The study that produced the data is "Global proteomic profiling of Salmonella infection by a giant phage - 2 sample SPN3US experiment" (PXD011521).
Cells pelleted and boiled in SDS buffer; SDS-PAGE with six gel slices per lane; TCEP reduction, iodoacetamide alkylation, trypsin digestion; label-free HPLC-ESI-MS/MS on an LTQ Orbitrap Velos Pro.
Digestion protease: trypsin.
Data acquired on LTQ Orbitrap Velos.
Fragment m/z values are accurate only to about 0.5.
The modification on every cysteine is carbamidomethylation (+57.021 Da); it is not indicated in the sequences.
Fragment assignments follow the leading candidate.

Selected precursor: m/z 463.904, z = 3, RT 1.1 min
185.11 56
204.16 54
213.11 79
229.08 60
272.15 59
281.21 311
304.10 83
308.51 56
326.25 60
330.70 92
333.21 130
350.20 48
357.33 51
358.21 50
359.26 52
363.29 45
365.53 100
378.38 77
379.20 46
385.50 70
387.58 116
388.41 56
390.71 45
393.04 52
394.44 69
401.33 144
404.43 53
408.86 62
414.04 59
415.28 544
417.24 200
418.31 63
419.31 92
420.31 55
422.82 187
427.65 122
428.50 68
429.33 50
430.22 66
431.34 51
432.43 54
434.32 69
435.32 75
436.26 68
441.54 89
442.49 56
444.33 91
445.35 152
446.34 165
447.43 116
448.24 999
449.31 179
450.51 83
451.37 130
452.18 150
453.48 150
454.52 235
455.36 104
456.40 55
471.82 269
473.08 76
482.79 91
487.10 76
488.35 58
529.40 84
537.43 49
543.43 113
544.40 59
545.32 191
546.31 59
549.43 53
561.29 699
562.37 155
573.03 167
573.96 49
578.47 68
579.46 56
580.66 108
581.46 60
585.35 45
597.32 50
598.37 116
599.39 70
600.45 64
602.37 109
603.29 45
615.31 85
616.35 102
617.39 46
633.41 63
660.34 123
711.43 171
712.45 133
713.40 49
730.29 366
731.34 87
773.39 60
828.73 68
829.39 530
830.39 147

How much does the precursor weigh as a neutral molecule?
Applying (m/z − 1.00728) × 3 yields 1388.690 Da.

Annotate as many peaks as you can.
m/z 281.21: y5^2
m/z 330.70: y6^2
m/z 333.21: y3
m/z 415.28: b7^2
m/z 430.22: y4-H2O
m/z 448.24: y4
m/z 449.31: y4+i
m/z 471.82: b8^2
m/z 529.40: b9^2
m/z 561.29: y5
m/z 562.37: y5+i
m/z 602.37: b5
m/z 603.29: b5+i
m/z 660.34: y6
m/z 730.29: b6
m/z 731.34: b6+i
m/z 829.39: b7
m/z 830.39: b7+i

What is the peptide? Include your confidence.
{"LMEVEQVLDSAR": 0.99}